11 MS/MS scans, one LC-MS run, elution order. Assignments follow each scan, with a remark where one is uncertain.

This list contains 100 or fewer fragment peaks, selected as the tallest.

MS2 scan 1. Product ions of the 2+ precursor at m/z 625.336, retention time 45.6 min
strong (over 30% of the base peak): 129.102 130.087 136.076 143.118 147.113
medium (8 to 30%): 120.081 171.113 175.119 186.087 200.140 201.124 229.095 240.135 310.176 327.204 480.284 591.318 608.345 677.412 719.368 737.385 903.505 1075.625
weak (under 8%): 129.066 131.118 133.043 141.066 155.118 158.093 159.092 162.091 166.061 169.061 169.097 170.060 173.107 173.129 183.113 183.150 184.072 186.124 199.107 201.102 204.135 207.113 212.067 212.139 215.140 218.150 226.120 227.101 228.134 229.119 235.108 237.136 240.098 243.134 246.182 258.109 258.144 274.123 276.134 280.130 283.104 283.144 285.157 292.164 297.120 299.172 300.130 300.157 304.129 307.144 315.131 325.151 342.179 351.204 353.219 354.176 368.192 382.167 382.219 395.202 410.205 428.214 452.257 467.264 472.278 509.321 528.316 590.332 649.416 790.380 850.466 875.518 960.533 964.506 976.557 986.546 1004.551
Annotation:
* 147.11 = y1
* 310.18 = y2
* 480.28 = y4
* 608.35 = y5
* 737.39 = y6
* 850.47 = y7
* 964.51 = y8
* 171.11 = b2
* 285.16 = b3
* 129.10 = y1-H2O
* 130.09 = y1-NH3
* 292.16 = y2-H2O
* 591.32 = y5-NH3
* 719.37 = y6-H2O
* 382.17 = b4-NH3
* 143.12 = a2
* 297.12 = int. EQG-H2O
* 299.17 = int. QGL
* 300.13 = int. ANN
* 315.13 = int. EQG
* 342.18 = int. NNL
* 428.21 = int. LEQG
* 136.08 = Y immonium
Top hit: VANNLEQGLYK as its M+1 isotope
P(correct): 0.99

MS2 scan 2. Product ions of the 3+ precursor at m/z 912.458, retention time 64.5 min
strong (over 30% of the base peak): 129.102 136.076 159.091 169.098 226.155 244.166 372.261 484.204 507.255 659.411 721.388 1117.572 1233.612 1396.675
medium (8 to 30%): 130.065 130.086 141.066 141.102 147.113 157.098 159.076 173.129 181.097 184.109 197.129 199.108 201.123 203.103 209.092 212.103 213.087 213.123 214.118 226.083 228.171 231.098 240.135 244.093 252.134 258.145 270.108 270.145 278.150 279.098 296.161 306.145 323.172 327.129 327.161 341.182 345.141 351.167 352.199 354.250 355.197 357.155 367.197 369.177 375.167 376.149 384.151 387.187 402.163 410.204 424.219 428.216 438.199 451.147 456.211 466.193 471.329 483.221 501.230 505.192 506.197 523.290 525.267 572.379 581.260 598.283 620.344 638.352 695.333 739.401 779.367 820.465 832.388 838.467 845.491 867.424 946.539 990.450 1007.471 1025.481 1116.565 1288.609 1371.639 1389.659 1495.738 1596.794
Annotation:
* 147.11 = y1
* 244.17 = y2
* 372.26 = y3
* 471.33 = y4
* 572.38 = y5
* 659.41 = y6
* 845.49 = y7
* 946.54 = y8
* 1233.61 = y11
* 1396.68 = y12
* 1495.74 = y13
* 1596.79 = y14
* 1117.57 = y21²⁺
* 157.10 = b2
* 258.15 = b3
* 387.19 = b4
* 501.23 = b5
* 598.28 = b6
* 695.33 = b7
* 867.42 = b9
* 1025.48 = b11
* 130.09 = y1-NH3
* 226.16 = y2-H2O
* 354.25 = y3-H2O
* 240.14 = b3-H2O
* 369.18 = b4-H2O
* 483.22 = b5-H2O
* 484.20 = b5-NH3
* 581.26 = b6-NH3
* 1007.47 = b11-H2O
* 129.10 = a2
* 141.07 = int. GT-H2O
* 159.08 = int. GT
* 173.13 = int. TV-CO
* 181.10 = int. PT-H2O
* 184.11 = int. NP-CO
* 199.11 = int. PT
* 201.12 = int. TV
* 203.10 = int. TE-CO
* 212.10 = int. NP
* 213.09 = int. TE-H2O
* 226.08 = int. EN-H2O
* 228.17 = int. VK
* 231.10 = int. TE
* 244.09 = int. EN
* 252.13 = int. PTA-H2O
* 270.15 = int. PTA
* 278.15 = int. PPT-H2O
* 279.10 = int. YD
* 296.16 = int. PPT
* 327.13 = int. TEN-H2O
* 345.14 = int. TEN
* 357.16 = int. TWS-H2O
* 367.20 = int. PPTA
* 375.17 = int. TWS
* 402.16 = int. GTEN
* 410.20 = int. NPPT
* 424.22 = int. PPTAG
* 428.22 = int. PTAGT
* 438.20 = int. ENPP
* 451.15 = int. YDGD
* 525.27 = int. PPTAGT
* 136.08 = Y immonium
* 159.09 = W immonium
Top hit: VGTENPPTAGTITVYDGDTWSTVKPK as its M+1 isotope
P(correct): 0.99

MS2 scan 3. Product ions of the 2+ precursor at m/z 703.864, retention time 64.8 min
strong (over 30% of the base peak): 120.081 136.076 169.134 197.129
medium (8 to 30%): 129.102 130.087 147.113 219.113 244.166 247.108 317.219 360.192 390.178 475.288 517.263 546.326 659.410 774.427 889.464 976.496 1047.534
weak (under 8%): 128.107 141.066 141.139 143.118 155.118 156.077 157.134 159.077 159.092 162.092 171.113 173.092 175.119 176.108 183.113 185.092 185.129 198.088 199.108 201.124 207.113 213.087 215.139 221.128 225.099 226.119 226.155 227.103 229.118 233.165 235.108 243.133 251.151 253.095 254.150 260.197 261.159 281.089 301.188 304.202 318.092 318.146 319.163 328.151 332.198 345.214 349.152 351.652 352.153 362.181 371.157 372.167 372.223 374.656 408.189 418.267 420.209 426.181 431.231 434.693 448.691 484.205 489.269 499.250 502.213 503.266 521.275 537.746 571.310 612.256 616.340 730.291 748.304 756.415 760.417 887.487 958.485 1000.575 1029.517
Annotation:
* 147.11 = y1
* 260.20 = y2
* 317.22 = y3
* 418.27 = y4
* 475.29 = y5
* 546.33 = y6
* 659.41 = y7
* 889.46 = y9
* 976.50 = y10
* 1047.53 = y11
* 197.13 = b2
* 360.19 = b3
* 431.23 = b4
* 129.10 = y1-H2O
* 130.09 = y1-NH3
* 958.49 = y10-H2O
* 1029.52 = y11-H2O
* 169.13 = a2
* 332.20 = a3
* 141.07 = int. AS-H2O
* 143.12 = int. GL-CO
* 157.13 = int. LA-CO
* 159.08 = int. AS
* 171.11 = int. GL
* 185.13 = int. LA
* 201.12 = int. DL-CO
* 207.11 = int. YA-CO
* 229.12 = int. DL
* 235.11 = int. YA
* 318.09 = int. SDD
* 136.08 = Y immonium
Top hit: (+26.02)-LGYASDDLAGTGLK
P(correct): 0.85

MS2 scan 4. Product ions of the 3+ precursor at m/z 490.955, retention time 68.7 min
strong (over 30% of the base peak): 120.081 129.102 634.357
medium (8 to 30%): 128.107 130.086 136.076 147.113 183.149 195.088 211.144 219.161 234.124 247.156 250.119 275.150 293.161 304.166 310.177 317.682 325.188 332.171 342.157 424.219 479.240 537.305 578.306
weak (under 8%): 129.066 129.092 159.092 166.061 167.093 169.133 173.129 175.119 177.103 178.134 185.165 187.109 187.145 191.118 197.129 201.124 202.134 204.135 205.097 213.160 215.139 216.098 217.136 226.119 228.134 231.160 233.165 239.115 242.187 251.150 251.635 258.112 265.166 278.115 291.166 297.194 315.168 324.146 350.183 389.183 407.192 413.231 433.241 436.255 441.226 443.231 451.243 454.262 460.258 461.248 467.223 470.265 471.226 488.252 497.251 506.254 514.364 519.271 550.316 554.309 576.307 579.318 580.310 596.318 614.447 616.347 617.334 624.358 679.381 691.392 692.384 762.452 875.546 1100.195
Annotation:
* 147.11 = y1
* 310.18 = y2
* 424.22 = y3
* 537.31 = y4
* 634.36 = y5
* 317.68 = y5²⁺
* 762.45 = y6
* 293.16 = b2
* 350.18 = b3
* 497.25 = b4
* 596.32 = b5
* 129.10 = y1-H2O
* 130.09 = y1-NH3
* 407.19 = y3-NH3
* 617.33 = y5-NH3
* 275.15 = b2-H2O
* 332.17 = b3-H2O
* 479.24 = b4-H2O
* 578.31 = b5-H2O
* 691.39 = b6-H2O
* 128.11 = a1
* 265.17 = a2
* 167.09 = int. HG-CO
* 177.10 = int. GF-CO
* 183.15 = int. PL-CO
* 185.17 = int. VL-CO
* 195.09 = int. HG
* 205.10 = int. GF
* 211.14 = int. PL
* 213.16 = int. VL
* 228.13 = int. LN
* 242.19 = int. LK
* 250.12 = int. NY-CO
* 278.12 = int. NY
* 304.17 = int. GFV
* 325.19 = int. PLN
* 342.16 = int. HGF
* 441.23 = int. HGFV
* 488.25 = int. PLNY
* 120.08 = F immonium
* 136.08 = Y immonium
Top hit: (+42.01)-LHGFVLKPLNYK
P(correct): 0.65

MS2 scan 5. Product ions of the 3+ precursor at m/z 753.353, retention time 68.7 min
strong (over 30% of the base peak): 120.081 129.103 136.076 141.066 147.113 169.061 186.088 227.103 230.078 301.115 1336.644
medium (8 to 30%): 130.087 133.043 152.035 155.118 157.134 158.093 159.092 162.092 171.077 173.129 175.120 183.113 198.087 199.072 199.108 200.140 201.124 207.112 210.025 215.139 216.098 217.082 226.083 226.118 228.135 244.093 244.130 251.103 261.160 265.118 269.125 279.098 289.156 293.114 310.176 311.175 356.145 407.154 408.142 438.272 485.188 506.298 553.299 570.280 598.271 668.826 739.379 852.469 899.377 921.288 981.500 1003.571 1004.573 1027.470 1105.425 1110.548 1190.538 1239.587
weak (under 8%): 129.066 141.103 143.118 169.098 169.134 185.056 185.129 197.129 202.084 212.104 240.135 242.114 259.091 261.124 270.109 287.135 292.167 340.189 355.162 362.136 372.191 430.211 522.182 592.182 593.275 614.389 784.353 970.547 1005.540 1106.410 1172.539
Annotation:
* 147.11 = y1
* 310.18 = y2
* 438.27 = y3
* 553.30 = y4
* 739.38 = y5
* 852.47 = y6
* 981.50 = y7
* 1110.55 = y8
* 1239.59 = y9
* 1336.64 = y10
* 668.83 = y10²⁺
* 186.09 = b2
* 287.14 = b3
* 129.10 = y1-H2O
* 130.09 = y1-NH3
* 292.17 = y2-H2O
* 1027.47 = y16-H2O²⁺
* 169.06 = b2-NH3
* 269.13 = b3-H2O
* 270.11 = b3-NH3
* 158.09 = a2
* 340.19 = int. IPE
* 356.15 = int. PEE
* 407.15 = int. YEN
* 408.14 = int. DYE
* 430.21 = int. WDK
* 485.19 = int. PEEE
* 522.18 = int. DYEN
* 593.28 = int. WDKY
* 598.27 = int. PEEEL
* 784.35 = int. PEEELW
* 136.08 = Y immonium
* 159.09 = W immonium
Top hit: ANTDYENIPEEELWDKYK as its M+1 isotope
P(correct): 0.98

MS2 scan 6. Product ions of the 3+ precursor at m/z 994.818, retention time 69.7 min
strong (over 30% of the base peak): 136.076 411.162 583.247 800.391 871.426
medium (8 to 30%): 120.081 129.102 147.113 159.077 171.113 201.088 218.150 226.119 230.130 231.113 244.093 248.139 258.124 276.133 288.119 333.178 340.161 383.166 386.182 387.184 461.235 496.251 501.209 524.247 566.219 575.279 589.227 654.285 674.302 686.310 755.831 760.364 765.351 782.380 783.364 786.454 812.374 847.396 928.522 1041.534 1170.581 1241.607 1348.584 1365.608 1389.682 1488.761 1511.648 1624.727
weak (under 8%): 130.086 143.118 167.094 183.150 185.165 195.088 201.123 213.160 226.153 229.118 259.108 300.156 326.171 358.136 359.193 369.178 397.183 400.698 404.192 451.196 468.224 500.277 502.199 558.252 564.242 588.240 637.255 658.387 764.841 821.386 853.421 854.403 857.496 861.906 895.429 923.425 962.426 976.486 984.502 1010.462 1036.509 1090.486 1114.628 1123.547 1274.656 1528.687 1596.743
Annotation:
* 147.11 = y1
* 218.15 = y2
* 333.18 = y3
* 167.09 = y3²⁺
* 461.24 = y5
* 575.28 = y6
* 800.39 = y8
* 400.70 = y8²⁺
* 871.43 = y9
* 984.50 = y10
* 1041.53 = y11
* 1170.58 = y12
* 1241.61 = y13
* 276.13 = b2
* 404.19 = b3
* 1365.61 = b11
* 1528.69 = b12
* 764.84 = b12²⁺
* 821.39 = b13²⁺
* 129.10 = y1-H2O
* 130.09 = y1-NH3
* 201.12 = y2-NH3
* 387.18 = y4-NH3
* 558.25 = y6-NH3
* 686.31 = y7-NH3
* 782.38 = y8-H2O
* 783.36 = y8-NH3
* 853.42 = y9-H2O
* 854.40 = y9-NH3
* 258.12 = b2-H2O
* 259.11 = b2-NH3
* 386.18 = b3-H2O
* 501.21 = b4-H2O
* 502.20 = b4-NH3
* 588.24 = b5-H2O
* 589.23 = b5-NH3
* 1348.58 = b11-NH3
* 674.30 = b11-H2O²⁺
* 1511.65 = b12-NH3
* 755.83 = b12-H2O²⁺
* 1624.73 = b13-NH3
* 812.37 = b13-H2O²⁺
* 861.91 = b14-H2O²⁺
* 248.14 = a2
* 143.12 = int. VA-CO
* 171.11 = int. VA
* 185.17 = int. LV-CO
* 201.09 = int. AE
* 213.16 = int. LV
* 226.12 = int. PQ
* 244.09 = int. QD
* 300.16 = int. VAE
* 340.16 = int. PQN
* 358.14 = int. NGAD
* 397.18 = int. PQNG
* 468.22 = int. PQNGA
* 564.24 = int. YRED
* 583.25 = int. PQNGAD
* 760.36 = int. PVYRED
* 120.08 = F immonium
* 136.08 = Y immonium
Top hit: QFQDSPVYREDYLVAEGIAPQNGADAK as its M+1 isotope
P(correct): 0.99

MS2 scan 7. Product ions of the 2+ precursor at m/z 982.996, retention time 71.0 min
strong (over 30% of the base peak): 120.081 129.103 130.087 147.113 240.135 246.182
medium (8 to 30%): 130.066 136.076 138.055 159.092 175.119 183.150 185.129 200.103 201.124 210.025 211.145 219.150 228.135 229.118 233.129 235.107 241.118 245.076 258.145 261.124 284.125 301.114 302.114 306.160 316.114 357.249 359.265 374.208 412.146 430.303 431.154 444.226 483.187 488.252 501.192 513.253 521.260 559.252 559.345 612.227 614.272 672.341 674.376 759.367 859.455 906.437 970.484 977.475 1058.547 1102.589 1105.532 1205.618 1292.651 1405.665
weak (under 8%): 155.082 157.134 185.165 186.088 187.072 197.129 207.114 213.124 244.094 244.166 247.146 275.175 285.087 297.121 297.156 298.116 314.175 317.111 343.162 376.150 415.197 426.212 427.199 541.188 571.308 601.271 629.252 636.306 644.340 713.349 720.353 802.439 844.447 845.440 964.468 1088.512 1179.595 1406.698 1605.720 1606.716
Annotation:
* 147.11 = y1
* 246.18 = y2
* 359.27 = y3
* 430.30 = y4
* 559.35 = y5
* 674.38 = y6
* 802.44 = y8
* 859.46 = y9
* 1058.55 = y11
* 1205.62 = y12
* 1292.65 = y13
* 258.15 = b2
* 444.23 = b3
* 559.25 = b4
* 672.34 = b5
* 759.37 = b6
* 906.44 = b7
* 977.48 = b8
* 1105.53 = b9
* 1605.72 = b15
* 129.10 = y1-H2O
* 130.09 = y1-NH3
* 970.48 = y10-NH3
* 521.26 = y11-NH3²⁺
* 240.14 = b2-H2O
* 241.12 = b2-NH3
* 426.21 = b3-H2O
* 427.20 = b3-NH3
* 1088.51 = b9-NH3
* 644.34 = a5
* 157.13 = int. AL-CO
* 185.13 = int. AL
* 186.09 = int. QG
* 187.07 = int. AD
* 200.10 = int. AQ
* 201.12 = int. LS
* 207.11 = int. SF-CO
* 229.12 = int. DL
* 235.11 = int. SF
* 244.09 = int. GAD
* 245.08 = int. DE
* 301.11 = int. GGAD
* 302.11 = int. WD
* 316.11 = int. ADE
* 415.20 = int. WDL
* 431.15 = int. EWD
* 120.08 = F immonium
* 159.09 = W immonium
* 1606.72 = b15 iso1
Top hit: KEWDLSFAQGGADEALVK as its M+1 isotope
P(correct): 0.99

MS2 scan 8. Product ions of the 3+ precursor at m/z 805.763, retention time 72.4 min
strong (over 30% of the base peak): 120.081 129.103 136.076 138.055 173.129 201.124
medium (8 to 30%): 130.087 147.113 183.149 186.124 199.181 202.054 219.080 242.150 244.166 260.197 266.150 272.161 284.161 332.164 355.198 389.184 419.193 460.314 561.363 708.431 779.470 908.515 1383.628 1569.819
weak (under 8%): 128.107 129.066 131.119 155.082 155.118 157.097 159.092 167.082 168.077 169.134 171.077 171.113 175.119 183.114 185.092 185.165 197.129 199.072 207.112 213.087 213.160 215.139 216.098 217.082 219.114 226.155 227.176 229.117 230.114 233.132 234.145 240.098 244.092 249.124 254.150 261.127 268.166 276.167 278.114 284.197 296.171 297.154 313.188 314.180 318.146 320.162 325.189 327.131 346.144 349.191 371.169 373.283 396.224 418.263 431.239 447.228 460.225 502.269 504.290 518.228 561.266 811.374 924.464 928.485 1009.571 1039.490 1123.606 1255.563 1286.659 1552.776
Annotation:
* 147.11 = y1
* 260.20 = y2
* 373.28 = y3
* 460.31 = y4
* 561.36 = y5
* 708.43 = y6
* 779.47 = y7
* 908.52 = y8
* 1009.57 = y9
* 1123.61 = y10
* 1286.66 = y11
* 1569.82 = y14
* 201.12 = b2
* 272.16 = b3
* 419.19 = b4
* 129.10 = y1-H2O
* 130.09 = y1-NH3
* 1552.78 = y14-NH3
* 183.11 = b2-H2O
* 254.15 = b3-H2O
* 355.20 = b4-CH4SO
* 173.13 = a2
* 244.17 = a3
* 157.10 = int. PS-CO
* 167.08 = int. PS-H2O
* 171.11 = int. VA
* 185.09 = int. PS
* 186.12 = int. GK
* 199.18 = int. II-CO
* 216.10 = int. NT
* 219.08 = int. AM(+15.99)
* 219.11 = int. AF
* 226.16 = int. KP
* 227.18 = int. II
* 233.13 = int. M(+15.99)L-CO
* 242.15 = int. LQ
* 249.12 = int. FT
* 261.13 = int. M(+15.99)L
* 266.15 = int. PSV-H2O
* 278.11 = int. YN
* 284.16 = int. PSV
* 313.19 = int. KPS
* 318.15 = int. VAM(+15.99)
* 320.16 = int. AFT
* 332.16 = int. AM(+15.99)L
* 389.18 = int. M(+15.99)LQ
* 447.23 = int. PSVY
* 460.23 = int. AM(+15.99)LQ
* 561.27 = int. PSVYN
* 120.08 = F immonium
* 136.08 = Y immonium
Top hit: TVAM(+15.99)LQGKPSVYNTEAFTSIIK as its M+1 isotope
P(correct): 0.99

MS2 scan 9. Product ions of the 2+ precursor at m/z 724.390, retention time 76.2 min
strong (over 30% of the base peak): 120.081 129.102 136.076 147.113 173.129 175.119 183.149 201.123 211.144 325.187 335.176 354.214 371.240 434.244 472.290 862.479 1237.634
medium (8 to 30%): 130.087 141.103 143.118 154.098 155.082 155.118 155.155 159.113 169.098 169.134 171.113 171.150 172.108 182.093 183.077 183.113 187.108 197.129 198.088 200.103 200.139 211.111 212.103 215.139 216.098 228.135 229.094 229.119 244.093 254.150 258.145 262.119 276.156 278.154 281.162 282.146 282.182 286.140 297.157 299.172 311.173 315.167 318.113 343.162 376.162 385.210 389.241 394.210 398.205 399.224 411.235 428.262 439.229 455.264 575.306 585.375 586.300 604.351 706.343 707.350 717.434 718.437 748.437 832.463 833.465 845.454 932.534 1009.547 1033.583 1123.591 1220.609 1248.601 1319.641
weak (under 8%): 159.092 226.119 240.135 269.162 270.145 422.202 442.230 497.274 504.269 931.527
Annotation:
* 175.12 = y1
* 371.24 = y3
* 472.29 = y4
* 585.38 = y5
* 748.44 = y6
* 862.48 = y7
* 1009.55 = y8
* 1123.59 = y9
* 1237.63 = y10
* 211.14 = b2
* 325.19 = b3
* 439.23 = b4
* 586.30 = b5
* 354.21 = y3-NH3
* 455.26 = y4-NH3
* 845.45 = y7-NH3
* 1220.61 = y10-NH3
* 422.20 = b4-NH3
* 183.15 = a2
* 411.24 = a4
* 376.16 = int. NNF
* 120.08 = F immonium
* 136.08 = Y immonium
Top hit: (+26.02)-IANNFNYITPVR
P(correct): 0.85

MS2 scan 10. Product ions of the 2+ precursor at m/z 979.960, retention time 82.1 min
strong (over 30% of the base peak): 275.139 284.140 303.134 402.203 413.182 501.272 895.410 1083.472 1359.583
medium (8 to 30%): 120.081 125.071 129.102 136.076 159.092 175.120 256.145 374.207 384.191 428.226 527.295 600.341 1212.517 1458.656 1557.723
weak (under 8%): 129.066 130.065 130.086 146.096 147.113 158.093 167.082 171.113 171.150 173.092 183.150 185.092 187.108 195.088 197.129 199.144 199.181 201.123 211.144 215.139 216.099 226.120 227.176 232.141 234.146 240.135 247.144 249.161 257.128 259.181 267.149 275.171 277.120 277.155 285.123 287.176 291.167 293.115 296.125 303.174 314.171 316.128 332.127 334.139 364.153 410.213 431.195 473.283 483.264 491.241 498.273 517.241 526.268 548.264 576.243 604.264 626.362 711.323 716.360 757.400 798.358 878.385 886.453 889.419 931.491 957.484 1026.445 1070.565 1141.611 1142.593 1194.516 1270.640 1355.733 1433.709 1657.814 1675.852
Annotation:
* 175.12 = y1
* 232.14 = y2
* 491.24 = y5
* 548.26 = y6
* 711.32 = y7
* 798.36 = y8
* 895.41 = y9
* 1026.45 = y10
* 1083.47 = y11
* 1212.52 = y12
* 1359.58 = y13
* 1458.66 = y14
* 1557.72 = y15
* 303.13 = b2
* 402.20 = b3
* 501.27 = b4
* 600.34 = b5
* 158.09 = y1-NH3
* 878.39 = y9-NH3
* 1194.52 = y12-H2O
* 285.12 = b2-H2O
* 384.19 = b3-H2O
* 483.26 = b4-H2O
* 275.14 = a2
* 374.21 = a3
* 129.07 = int. AG
* 167.08 = int. PS-H2O
* 171.15 = int. VV-CO
* 185.09 = int. PS
* 199.14 = int. VV
* 247.14 = int. FV
* 277.12 = int. FE
* 316.13 = int. FEG-H2O
* 334.14 = int. FEG
* 120.08 = F immonium
* 136.08 = Y immonium
Top hit: (+26.02)-EFVVVFEGMPSYGGMAGR
P(correct): 0.90

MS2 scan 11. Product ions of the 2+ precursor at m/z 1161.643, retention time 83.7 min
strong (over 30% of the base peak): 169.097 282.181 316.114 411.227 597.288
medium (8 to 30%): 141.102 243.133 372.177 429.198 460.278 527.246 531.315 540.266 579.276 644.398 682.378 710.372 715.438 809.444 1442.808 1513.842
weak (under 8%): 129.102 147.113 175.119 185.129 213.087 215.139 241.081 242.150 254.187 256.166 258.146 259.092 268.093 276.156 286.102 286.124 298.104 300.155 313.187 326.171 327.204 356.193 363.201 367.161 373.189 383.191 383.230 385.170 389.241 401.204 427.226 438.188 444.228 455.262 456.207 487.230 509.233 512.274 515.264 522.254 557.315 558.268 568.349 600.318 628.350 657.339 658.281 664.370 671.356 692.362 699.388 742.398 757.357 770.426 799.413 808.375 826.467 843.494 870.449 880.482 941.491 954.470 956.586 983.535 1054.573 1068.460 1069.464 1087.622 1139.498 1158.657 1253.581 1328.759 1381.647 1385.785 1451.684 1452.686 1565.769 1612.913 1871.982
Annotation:
* 147.11 = y1
* 276.16 = y2
* 389.24 = y3
* 460.28 = y4
* 531.32 = y5
* 644.40 = y6
* 715.44 = y7
* 843.49 = y8
* 956.59 = y9
* 1087.62 = y10
* 1158.66 = y11
* 1328.76 = y13
* 1385.79 = y14
* 1442.81 = y15
* 1513.84 = y16
* 1612.91 = y17
* 169.10 = b2
* 282.18 = b3
* 411.23 = b4
* 540.27 = b5
* 597.29 = b6
* 710.37 = b7
* 809.44 = b8
* 880.48 = b9
* 129.10 = y1-H2O
* 258.15 = y2-H2O
* 826.47 = y8-NH3
* 522.25 = b5-H2O
* 579.28 = b6-H2O
* 692.36 = b7-H2O
* 141.10 = a2
* 254.19 = a3
* 383.23 = a4
* 512.27 = a5
* 682.38 = a7
* 185.13 = int. AI
* 215.14 = int. IE-CO
* 241.08 = int. EE-H2O
* 242.15 = int. IQ
* 243.13 = int. IE
* 256.17 = int. AIA
* 259.09 = int. EE
* 298.10 = int. EEG-H2O
* 300.16 = int. EGI
* 313.19 = int. IQA
* 316.11 = int. EEG
* 327.20 = int. AIAA
* 372.18 = int. IEE
* 373.19 = int. MIQ
* 429.20 = int. IEEG
* 444.23 = int. AMIQ
Top hit: (+26.02)-AAIEEGIVAGGGLAMIQAIAALEK
P(correct): 0.90

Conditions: Taxon: Treponema denticola ATCC 35405. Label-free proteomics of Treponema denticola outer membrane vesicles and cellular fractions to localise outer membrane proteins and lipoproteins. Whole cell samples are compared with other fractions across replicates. Sample conditions: strain: ATCC 35405. The sample was digested using trypsin. Setup: Q Exactive, HCD.